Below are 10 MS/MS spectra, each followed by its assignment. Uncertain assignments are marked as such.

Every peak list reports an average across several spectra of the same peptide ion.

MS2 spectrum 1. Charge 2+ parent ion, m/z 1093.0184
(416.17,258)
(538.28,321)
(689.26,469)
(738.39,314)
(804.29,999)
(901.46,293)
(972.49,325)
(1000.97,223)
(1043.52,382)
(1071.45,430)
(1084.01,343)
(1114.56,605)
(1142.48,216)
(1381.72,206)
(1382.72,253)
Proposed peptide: GQETSGEDPAVAAAYSLEYVK (prob. 0.90)
Peak assignments: y4 = 538.28, y6 +SL = 738.39, y7 +Y = 901.46, y8 +A = 972.49, y9 +A = 1043.52, y10 +A = 1114.56, y13 +PAV = 1381.72, b4 = 416.17, b7 +SGE = 689.26, b8 +D = 804.29, b11 +PAV = 1071.45, b12 +A = 1142.48, y13 M+1 = 1382.72

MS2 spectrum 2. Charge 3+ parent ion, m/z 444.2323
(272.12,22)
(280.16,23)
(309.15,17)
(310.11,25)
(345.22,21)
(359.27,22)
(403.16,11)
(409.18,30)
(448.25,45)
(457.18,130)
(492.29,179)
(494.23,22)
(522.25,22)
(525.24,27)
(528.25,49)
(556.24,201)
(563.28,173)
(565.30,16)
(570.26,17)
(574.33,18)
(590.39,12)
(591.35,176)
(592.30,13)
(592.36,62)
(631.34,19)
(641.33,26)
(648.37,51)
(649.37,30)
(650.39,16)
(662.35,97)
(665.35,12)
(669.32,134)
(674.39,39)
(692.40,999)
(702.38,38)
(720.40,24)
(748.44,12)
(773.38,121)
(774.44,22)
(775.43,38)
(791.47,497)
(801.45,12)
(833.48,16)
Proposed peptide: FGHDVLVDGMLK (prob. 0.99)
Peak assignments: y4 = 448.25, y5 +D = 563.28, y6 +V = 662.35, y7 +L = 775.43, y11 2+ = 592.30, b4 = 457.18, b5 +V = 556.24, b6 +L = 669.32, a5 = 528.25, a6 = 641.33, internal-VDG = 272.12, internal-GHD = 310.11, internal-VDGM = 403.16, internal-GHDV = 409.18

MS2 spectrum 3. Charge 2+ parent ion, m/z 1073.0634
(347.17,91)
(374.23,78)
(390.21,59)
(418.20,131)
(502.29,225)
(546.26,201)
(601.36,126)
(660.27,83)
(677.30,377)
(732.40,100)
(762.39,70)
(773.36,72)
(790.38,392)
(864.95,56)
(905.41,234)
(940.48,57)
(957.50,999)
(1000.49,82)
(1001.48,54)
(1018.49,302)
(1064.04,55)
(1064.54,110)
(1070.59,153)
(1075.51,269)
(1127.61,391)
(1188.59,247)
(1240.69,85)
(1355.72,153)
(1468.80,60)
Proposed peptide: GAFAAQMIDLGLPQMVQNLK (prob. 0.99)
Peak assignments: y3 +NLK = 374.23, y4 +Q = 502.29, y5 +V = 601.36, y6 +M = 732.40, y8 +PQ = 957.50, y9 +L = 1070.59, y10 +G = 1127.61, y11 +L = 1240.69, y12 +D = 1355.72, y13 +I = 1468.80, b4 = 347.17, b5 +A = 418.20, b6 +Q = 546.26, b7 +M = 677.30, b8 +I = 790.38, b9 +D = 905.41, b10 +L = 1018.49, b11 +G = 1075.51, b12 +L = 1188.59, y8-NH3 = 940.48, b7-NH3 = 660.27, b8-NH3 = 773.36, a5 = 390.21, a8 = 762.39, prec-H2O 2+ = 1064.04, prec-NH3 2+ = 1064.54

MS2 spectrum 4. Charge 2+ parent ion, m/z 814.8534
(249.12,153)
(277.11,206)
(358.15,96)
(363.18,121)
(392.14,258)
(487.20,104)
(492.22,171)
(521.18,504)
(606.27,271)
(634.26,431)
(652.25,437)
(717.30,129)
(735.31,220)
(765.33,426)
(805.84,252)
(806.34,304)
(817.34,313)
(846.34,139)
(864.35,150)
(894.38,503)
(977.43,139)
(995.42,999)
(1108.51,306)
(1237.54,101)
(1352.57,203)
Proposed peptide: FEDELTELC(cam)ESEK (prob. 0.99)
Peak assignments: y3 +SEK = 363.18, y4 +E = 492.22, y5 +C(cam) = 652.25, y6 +L = 765.33, y7 +E = 894.38, y8 +T = 995.42, y9 +L = 1108.51, y10 +E = 1237.54, y11 +D = 1352.57, b2 +FE = 277.11, b3 +D = 392.14, b4 +E = 521.18, b5 +L = 634.26, b6 +T = 735.31, b7 +E = 864.35, b8 +L = 977.43, b6-H2O = 717.30, b7-H2O = 846.34, a2 = 249.12, a5 = 606.27, prec-H2O 2+ = 805.84, internal-DEL = 358.15, internal-EDEL = 487.20, prec-H2O 2+ M+1 = 806.34

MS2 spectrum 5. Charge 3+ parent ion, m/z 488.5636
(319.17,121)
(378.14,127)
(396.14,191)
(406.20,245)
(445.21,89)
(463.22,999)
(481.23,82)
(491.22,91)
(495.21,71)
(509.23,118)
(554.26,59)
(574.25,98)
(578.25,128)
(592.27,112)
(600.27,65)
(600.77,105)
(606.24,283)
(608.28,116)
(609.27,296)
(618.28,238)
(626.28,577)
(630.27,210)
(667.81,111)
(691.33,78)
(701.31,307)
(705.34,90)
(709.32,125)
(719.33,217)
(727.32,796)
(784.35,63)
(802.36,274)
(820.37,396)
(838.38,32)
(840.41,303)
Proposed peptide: EVEEHITYGSSGR (prob. 0.99)
Peak assignments: y3 +SGR = 319.17, y4 +S = 406.20, y5 +G = 463.22, y6 +Y = 626.28, y7 +T = 727.32, y8 +I = 840.41, y11 2+ +EEH = 618.28, y12 2+ +V = 667.81, b7 = 838.38, y5-H2O = 445.21, y7-H2O = 709.32, b5-H2O = 606.24, b6-H2O = 719.33, b7-H2O = 820.37, internal-EEH-H2O = 378.14, internal-EEH = 396.14, internal-EHIT = 481.23, internal-VEEH = 495.21, internal-EEHI = 509.23

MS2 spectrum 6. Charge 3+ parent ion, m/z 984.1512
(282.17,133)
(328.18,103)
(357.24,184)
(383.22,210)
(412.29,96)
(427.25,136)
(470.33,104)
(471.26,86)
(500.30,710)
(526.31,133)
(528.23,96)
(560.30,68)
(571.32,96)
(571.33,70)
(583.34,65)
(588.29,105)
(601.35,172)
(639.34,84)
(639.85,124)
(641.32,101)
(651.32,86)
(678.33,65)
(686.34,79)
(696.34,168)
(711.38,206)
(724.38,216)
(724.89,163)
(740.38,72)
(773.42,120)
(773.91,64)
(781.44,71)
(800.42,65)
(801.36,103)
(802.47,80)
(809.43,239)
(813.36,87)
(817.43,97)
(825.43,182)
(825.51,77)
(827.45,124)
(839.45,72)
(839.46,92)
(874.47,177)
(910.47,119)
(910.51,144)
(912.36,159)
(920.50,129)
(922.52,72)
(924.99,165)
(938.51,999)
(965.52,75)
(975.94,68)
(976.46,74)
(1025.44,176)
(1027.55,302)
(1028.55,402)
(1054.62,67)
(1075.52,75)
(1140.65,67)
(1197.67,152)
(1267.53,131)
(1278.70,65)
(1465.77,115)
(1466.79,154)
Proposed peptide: EVVVVC(cam)DPDYSDVFEGSIDNLQIPLK (prob. 0.90)
Peak assignments: y3 +PLK = 357.24, y4 +I = 470.33, y7 +NLQ = 825.51, y10 +SID = 1140.65, y11 +G = 1197.67, y19 2+ = 1075.52, b3 +EVV = 328.18, b4 +V = 427.25, b5 +V = 526.31, b6 +C(cam) = 686.34, b7 +D = 801.36, y8-H2O = 922.52

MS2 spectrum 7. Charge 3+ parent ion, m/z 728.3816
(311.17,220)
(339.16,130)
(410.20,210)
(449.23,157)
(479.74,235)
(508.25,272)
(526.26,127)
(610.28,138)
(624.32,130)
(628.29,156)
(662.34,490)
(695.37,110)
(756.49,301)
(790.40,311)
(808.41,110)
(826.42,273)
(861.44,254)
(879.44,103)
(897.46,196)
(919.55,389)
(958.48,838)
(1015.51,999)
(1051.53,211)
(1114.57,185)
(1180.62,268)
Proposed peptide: EAGVAAEVVAATVGPAQSADTLR (prob. 0.90)
Peak assignments: y6 = 662.34, y7 +Q = 790.40, y8 +A = 861.44, y9 +P = 958.48, y9 2+ = 479.74, y10 +G = 1015.51, y10 2+ = 508.25, y11 +V = 1114.57, b7 = 628.29, b9 +VV = 826.42, b10 +A = 897.46, b4-H2O = 339.16, b5-H2O = 410.20, b7-H2O = 610.28, b9-H2O = 808.41, b10-H2O = 879.44, b12-H2O = 1051.53

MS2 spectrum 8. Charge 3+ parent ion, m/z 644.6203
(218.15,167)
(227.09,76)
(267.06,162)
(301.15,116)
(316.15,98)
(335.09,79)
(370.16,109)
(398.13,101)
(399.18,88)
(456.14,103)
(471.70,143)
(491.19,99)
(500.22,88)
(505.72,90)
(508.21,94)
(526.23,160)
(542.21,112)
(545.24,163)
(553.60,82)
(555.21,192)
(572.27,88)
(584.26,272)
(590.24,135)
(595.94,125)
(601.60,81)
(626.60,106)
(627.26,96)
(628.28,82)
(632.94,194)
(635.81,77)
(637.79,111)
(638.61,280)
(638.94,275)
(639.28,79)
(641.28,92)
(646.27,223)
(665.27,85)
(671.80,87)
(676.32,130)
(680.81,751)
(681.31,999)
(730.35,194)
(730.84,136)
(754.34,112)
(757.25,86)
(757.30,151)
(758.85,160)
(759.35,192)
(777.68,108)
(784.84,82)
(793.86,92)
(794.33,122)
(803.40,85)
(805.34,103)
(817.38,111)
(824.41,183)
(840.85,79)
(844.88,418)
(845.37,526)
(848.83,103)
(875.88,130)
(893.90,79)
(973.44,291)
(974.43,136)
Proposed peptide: ENGN(deam)GVSDGKPAEEDVDAK (prob. 0.80); else EN(deam)GNGVSDGKPAEEDVDAK (prob. 0.10)
The peaks do not settle the modification site.
Peak assignments (best match): y2 +AK = 218.15, y7 = 805.34, y9 +PA = 973.44, y13 2+ = 680.81, y14 2+ +V = 730.35, y15 2+ +G = 758.85, y17 2+ +GN(deam) = 844.88, y18 3+ +N = 601.60, y13-H2O 2+ = 671.80, b8-NH3 = 757.25, b17-H2O 2+ = 848.83, prec-H2O 3+ = 638.61, prec-NH3 3+ = 638.94, internal-DGK = 301.15, internal-PAEED = 542.21, internal-PAEEDV = 641.28, prec-NH3 3+ M+1 = 639.28, y13 2+ M+1 = 681.31, y14 2+ M+1 = 730.84, y15 2+ M+1 = 759.35, y17 2+ M+1 = 845.37, y9 M+1 = 974.43

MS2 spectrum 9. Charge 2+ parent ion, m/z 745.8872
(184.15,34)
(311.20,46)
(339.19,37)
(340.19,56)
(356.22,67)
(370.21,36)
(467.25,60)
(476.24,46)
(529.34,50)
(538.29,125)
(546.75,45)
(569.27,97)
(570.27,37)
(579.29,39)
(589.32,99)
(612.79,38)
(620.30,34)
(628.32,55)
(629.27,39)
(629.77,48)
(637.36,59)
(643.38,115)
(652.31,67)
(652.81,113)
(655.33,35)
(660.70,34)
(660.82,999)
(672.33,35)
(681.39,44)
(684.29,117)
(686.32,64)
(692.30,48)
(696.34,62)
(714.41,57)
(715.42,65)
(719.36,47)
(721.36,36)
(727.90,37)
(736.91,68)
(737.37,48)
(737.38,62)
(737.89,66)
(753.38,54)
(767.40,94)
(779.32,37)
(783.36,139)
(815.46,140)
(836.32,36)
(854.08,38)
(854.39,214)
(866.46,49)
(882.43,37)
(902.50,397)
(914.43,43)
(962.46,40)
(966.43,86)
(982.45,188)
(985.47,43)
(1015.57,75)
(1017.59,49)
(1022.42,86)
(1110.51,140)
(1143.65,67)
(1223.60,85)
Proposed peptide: GLPLQQAVDYC(cam)VK (prob. 0.99)
Peak assignments: y4 = 569.27, y5 +D = 684.29, y6 +V = 783.36, y7 +A = 854.39, y8 +Q = 982.45, y9 +Q = 1110.51, y10 +L = 1223.60, y11 2+ +P = 660.82, b6 = 637.36, y9-H2O 2+ = 546.75, y11-NH3 2+ = 652.31, prec-NH3 2+ = 737.37, internal-PLQ = 339.19, internal-LQQ = 370.21, internal-PLQQ = 467.25, internal-PLQQA = 538.29, y4 M+1 = 570.27

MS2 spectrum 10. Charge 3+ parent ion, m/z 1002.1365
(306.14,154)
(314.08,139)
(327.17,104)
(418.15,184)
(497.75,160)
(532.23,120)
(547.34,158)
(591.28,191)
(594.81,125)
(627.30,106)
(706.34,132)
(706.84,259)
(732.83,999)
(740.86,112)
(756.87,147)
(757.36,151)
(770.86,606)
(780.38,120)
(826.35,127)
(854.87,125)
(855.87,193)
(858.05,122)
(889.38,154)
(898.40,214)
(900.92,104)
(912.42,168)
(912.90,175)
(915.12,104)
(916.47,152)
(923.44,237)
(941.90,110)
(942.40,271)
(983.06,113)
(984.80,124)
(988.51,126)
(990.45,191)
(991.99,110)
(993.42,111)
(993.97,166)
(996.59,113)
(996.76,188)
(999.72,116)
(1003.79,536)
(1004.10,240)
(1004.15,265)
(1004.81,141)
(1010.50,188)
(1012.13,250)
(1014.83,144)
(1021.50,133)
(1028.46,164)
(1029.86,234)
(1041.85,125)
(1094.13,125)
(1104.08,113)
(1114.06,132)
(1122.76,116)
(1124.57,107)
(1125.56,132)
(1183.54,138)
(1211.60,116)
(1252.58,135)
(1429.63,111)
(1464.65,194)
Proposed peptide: ESLALHEMVISSGGEPDAC(cam)VDEMSSLLK (prob. 0.90)
Peak assignments: y5 = 547.34, y9 = 1021.50, y10 2+ +C(cam) = 591.28, y11 +A = 1252.58, y13 +PD = 1464.65, y13 2+ = 732.83, b7 = 780.38, b9 +MV = 1010.50, b14 2+ = 706.34, b15 2+ +E = 770.86, b18 2+ +PDA = 912.42, b27 2+ = 1429.63, y17-NH3 2+ = 889.38

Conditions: This sample is of Zea mays origin. The experiment used CID for fragmentation.